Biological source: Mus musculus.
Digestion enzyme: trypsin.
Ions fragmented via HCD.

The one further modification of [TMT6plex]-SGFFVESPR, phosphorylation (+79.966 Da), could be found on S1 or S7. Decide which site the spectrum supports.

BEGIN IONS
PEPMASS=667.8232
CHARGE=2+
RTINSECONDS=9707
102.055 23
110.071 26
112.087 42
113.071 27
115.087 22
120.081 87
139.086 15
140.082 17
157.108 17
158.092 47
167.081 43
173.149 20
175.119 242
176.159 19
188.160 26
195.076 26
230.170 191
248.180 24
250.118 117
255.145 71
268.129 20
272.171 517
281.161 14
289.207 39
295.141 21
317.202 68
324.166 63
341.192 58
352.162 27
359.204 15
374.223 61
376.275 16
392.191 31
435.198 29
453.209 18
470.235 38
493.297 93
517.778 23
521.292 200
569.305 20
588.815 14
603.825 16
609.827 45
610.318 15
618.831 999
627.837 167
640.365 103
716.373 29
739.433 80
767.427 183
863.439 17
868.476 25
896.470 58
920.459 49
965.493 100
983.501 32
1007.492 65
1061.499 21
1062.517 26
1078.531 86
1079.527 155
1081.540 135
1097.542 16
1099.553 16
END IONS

The ion evidence from b1 at 317.202, b3 at 521.292 and b5 at 767.427 matches a modified S7 and not a modification on S1. Localized to S7: [TMT6plex]-SGFFVES[Phospho]PR.

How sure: 0.99
Explained peaks: {"175.12": "y1", "272.17": "y2", "317.20": "b1", "374.22": "b2", "521.29": "b3", "767.43": "b5", "896.47": "b6", "157.11": "y1-H2O", "158.09": "y1-NH3", "255.15": "y2-NH3", "341.19": "y3-H3PO4", "470.24": "y4-H3PO4", "569.31": "y5-H3PO4", "716.37": "y6-H3PO4", "863.44": "y7-H3PO4", "920.46": "y8-H3PO4", "965.49": "b7-H3PO4", "289.21": "a1", "493.30": "a3", "739.43": "a5", "868.48": "a6", "618.83": "precursor-H3PO4(2+)", "352.16": "internal GFF", "102.06": "imm E", "112.09": "imm R-NH3", "120.08": "imm F", "230.17": "whole tag"}